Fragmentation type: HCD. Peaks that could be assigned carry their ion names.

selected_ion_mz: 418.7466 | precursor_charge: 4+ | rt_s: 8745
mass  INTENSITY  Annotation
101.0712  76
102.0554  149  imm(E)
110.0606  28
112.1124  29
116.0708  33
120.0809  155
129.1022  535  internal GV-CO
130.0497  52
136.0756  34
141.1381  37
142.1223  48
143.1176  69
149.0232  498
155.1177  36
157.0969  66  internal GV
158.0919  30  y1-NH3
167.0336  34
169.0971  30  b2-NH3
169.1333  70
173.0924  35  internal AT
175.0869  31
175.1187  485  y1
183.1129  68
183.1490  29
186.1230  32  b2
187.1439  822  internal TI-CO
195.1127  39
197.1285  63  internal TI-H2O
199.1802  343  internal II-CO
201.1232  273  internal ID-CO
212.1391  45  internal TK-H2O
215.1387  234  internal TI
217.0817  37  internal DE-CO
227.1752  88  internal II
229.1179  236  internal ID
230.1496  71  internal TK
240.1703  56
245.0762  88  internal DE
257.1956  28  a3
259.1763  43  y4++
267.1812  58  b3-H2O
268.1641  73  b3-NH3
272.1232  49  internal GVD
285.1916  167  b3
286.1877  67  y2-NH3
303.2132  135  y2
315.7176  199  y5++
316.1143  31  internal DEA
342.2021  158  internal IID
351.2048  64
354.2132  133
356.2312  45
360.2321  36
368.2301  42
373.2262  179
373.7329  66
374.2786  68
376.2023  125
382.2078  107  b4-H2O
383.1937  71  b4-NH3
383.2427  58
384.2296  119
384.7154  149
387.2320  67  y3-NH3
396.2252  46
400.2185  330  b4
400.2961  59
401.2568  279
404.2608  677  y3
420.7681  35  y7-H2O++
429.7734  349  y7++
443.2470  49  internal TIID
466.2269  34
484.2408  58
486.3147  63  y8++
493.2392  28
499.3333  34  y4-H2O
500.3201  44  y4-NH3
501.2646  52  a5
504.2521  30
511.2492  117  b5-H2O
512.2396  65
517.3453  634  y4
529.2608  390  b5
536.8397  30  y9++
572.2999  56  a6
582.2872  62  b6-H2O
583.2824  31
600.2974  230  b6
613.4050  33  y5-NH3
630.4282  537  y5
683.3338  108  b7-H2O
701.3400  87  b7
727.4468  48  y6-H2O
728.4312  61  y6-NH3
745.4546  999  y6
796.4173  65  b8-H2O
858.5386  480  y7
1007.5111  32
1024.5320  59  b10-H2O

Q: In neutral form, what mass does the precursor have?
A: 1670.957 Da, found by subtracting 1.00728 from the m/z and multiplying the difference by 4.

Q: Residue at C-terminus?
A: R, arginine.

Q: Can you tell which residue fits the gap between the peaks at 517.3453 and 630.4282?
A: They sit 113.0829 apart, and that matches leucine or isoleucine (L/I) (residue mass 113.0841).

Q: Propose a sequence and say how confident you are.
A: KGVDEATIIDILTKR (0.99)